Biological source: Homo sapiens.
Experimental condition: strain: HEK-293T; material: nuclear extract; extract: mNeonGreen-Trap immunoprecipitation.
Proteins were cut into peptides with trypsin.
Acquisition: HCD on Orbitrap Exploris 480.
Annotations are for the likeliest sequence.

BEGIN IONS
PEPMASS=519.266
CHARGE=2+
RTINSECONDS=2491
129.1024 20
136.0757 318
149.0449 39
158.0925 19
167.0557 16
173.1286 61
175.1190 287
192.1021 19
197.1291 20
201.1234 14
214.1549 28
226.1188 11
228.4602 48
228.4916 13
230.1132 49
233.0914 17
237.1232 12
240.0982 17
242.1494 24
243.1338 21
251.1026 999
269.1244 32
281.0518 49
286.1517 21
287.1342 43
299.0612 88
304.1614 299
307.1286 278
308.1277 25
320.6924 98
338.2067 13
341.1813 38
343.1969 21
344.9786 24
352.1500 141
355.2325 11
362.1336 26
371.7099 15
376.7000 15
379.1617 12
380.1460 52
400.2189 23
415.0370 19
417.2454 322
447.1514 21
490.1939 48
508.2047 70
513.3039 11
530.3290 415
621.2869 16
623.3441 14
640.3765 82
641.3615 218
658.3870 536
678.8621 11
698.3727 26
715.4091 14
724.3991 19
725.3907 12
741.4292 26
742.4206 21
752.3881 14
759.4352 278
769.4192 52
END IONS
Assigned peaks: 136.08 immonium Y; 158.09 y1-NH3; 175.12 y1; 230.11 b2; 286.15 y2-H2O; 287.13 y2-NH3; 304.16 y2; 362.13 internal TYD-H2O; 380.15 internal TYD; 400.22 y3-NH3; 417.25 y3; 490.19 b4-H2O; 508.20 b4; 513.30 y4-NH3; 530.33 y4; 621.29 b5
Best match: QTYDLIER - 99%
Mods: none; Explained intensity: 36%; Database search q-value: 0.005; Source protein: General transcription factor 3C polypeptide 1 (GTF3C1, Q12789); Protein positions: 371-378; Termini: one end was not made by the enzyme; Order not shown by the fragments: Q1-T2, Y3-D4